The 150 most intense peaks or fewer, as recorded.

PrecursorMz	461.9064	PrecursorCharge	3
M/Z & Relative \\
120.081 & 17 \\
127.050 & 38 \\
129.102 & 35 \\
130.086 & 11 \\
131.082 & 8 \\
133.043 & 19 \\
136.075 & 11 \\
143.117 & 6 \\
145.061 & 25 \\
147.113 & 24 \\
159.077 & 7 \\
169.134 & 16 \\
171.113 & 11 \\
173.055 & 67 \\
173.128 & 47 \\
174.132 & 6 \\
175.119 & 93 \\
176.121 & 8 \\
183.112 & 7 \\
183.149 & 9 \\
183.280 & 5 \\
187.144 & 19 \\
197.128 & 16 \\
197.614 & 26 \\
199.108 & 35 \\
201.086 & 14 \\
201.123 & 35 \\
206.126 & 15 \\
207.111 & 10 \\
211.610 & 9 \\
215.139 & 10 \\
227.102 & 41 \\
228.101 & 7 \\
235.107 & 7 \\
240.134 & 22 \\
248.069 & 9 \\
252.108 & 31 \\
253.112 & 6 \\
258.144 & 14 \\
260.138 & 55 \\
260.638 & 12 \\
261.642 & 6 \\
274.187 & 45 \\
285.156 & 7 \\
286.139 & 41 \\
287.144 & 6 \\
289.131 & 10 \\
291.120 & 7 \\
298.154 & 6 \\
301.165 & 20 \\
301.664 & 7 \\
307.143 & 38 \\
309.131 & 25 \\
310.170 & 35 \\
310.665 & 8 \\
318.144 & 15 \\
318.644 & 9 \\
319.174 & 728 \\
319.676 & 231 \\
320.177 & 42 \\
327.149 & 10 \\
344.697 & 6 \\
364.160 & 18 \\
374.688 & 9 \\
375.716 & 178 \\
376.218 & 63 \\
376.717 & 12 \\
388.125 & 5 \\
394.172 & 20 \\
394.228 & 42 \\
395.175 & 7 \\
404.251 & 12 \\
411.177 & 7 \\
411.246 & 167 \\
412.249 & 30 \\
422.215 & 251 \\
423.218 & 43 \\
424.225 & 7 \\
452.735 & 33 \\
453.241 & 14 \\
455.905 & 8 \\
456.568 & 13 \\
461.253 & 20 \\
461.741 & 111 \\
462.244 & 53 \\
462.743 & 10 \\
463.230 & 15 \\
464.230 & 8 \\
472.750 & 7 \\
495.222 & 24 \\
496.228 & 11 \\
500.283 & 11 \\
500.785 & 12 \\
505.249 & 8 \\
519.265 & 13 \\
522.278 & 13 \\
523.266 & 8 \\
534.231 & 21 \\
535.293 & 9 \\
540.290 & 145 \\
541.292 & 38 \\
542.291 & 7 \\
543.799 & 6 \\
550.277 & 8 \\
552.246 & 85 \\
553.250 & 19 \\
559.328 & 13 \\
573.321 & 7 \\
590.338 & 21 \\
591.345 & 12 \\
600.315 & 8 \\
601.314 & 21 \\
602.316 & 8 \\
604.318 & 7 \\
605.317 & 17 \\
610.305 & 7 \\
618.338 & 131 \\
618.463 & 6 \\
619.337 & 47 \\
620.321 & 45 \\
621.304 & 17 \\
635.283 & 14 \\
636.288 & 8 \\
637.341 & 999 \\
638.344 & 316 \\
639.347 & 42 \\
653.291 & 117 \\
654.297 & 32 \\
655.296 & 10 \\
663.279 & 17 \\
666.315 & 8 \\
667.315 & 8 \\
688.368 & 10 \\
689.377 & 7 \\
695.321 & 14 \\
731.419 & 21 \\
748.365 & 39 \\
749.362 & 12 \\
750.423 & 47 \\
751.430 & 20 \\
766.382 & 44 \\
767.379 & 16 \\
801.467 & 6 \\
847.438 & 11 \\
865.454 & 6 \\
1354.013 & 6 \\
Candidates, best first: {"HNGIPVLTGTSC(cam)K": 0.99}
Molecular formula: C58H98N18O19S; Precursor error: -0.2 ppm; Intensity explained: 24%; Bonds covered: 11 of 12; Neutral mass: 1382.697 Da
Explained peaks: [(422.215, "b4"), (618.338, "b6"), (653.291, "y6"), (552.246, "y5"), (260.138, "b5++"), (619.337, "b6 M+1"), (766.382, "y7"), (423.218, "b4 M+1"), (748.365, "y7-H2O"), (307.143, "y2"), (129.102, "y1-H2O"), (654.297, "y6 M+1"), (252.108, "b2"), (309.131, "b3"), (495.222, "y4"), (147.113, "y1"), (601.314, "b6-NH3"), (731.419, "b7"), (590.338, "a6"), (534.231, "y5-H2O"), (394.172, "y3"), (553.250, "y5 M+1"), (133.043, "C(cam) immonium"), (767.379, "y7 M+1"), (318.144, "y6-H2O++"), (635.283, "y6-H2O"), (519.265, "b5"), (260.638, "b5++ M+1"), (749.362, "y7-H2O M+1"), (591.345, "a6 M+1"), (130.086, "y1-NH3"), (496.228, "y4 M+1"), (847.438, "y8-H2O"), (289.131, "y2-H2O"), (327.149, "y6++"), (655.296, "y6 M+2"), (211.610, "b4++"), (318.644, "y6-H2O++ M+1"), (374.688, "y7-H2O++"), (455.905, "parent-H2O+++"), (636.288, "y6-H2O M+1"), (602.316, "b6-NH3 M+1"), (285.156, "internal-NGI"), (291.120, "b3-H2O"), (395.175, "y3 M+1"), (610.305, "b12-H2O++"), (424.225, "b4 M+2"), (472.750, "y9-H2O++"), (865.454, "y8"), (253.112, "b2 M+1")]

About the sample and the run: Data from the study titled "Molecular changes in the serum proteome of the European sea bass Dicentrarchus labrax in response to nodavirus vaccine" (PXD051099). This sample is of Dicentrarchus labrax origin. Experimental condition: material: blood serum. Proteins were proteolysed with trypsin. Recorded on Orbitrap Exploris 480.